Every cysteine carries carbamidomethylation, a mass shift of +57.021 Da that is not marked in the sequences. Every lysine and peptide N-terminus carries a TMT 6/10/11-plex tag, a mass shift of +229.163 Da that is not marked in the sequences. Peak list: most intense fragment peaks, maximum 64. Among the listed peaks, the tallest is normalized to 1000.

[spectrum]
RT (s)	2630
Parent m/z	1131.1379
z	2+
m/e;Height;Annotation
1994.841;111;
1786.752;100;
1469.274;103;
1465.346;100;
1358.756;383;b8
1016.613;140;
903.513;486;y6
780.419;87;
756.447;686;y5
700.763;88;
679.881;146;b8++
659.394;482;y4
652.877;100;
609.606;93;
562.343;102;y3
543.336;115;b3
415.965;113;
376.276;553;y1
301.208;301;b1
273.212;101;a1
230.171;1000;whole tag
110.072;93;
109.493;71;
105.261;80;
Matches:
- ALEKDDLDFPPGEK: confident, 99%
Modified residues: only the fixed ones | Molecular formula: C94[13C]12H168N19[15N]3O31 | Calculated mass: 2260.2559 Da | Precursor mass error: +2.3 ppm | Matched intensity: 77% | Cleavages seen: 7 of 13 | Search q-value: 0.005 | Organism: Mus musculus | Precursor neutral mass: 2260.261 Da

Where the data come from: Taxonomy: Mus musculus. Experimental condition: strain: C57BL/6 background; material: tibialis anterior muscle; health: mixed: healthy and Duchenne muscular dystrophy models; time: 80 weeks of age; multiplexed genotypes: wild type, mdx, mdx52 (3 mice each); fraction: IEF fraction 30. The protease used was trypsin. Spectra from Q Exactive, fragmentation method HCD.